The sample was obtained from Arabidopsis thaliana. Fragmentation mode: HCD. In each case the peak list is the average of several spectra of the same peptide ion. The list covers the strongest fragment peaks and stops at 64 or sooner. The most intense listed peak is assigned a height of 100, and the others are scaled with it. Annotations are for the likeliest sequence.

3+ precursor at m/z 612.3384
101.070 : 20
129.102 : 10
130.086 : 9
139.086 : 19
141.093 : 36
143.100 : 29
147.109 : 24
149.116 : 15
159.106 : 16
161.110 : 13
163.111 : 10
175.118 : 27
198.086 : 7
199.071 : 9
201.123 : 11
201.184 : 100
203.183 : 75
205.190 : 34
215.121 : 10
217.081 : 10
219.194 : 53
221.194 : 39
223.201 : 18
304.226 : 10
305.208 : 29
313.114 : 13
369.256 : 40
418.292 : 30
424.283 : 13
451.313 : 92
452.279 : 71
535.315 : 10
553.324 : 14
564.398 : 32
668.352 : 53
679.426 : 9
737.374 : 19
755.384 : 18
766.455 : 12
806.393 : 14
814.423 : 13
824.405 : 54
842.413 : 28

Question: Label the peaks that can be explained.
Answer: 451.313 is y1, 452.279 is b1, 824.405 is b5-H2O, 668.352 is b3, 564.398 is y2, 305.208 is whole tag, 842.413 is b5, 101.070 is immonium Q, 737.374 is b4-H2O, 755.384 is b4, 553.324 is b2, 814.423 is a5, 424.283 is a1, 766.455 is y4, 535.315 is b2-H2O, 679.426 is y3

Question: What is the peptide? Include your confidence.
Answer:
1) (+304.21)-FTDSSVQSDIK(+304.21) [near certain, 99%]

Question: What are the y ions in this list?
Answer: y1, y2, y3 and y4.

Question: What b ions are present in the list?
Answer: b1, b2, b3, b4 and b5.

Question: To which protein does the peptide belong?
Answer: Heat shock 70 kDa protein 3 (HSP70-3, O65719), residues 81 to 91.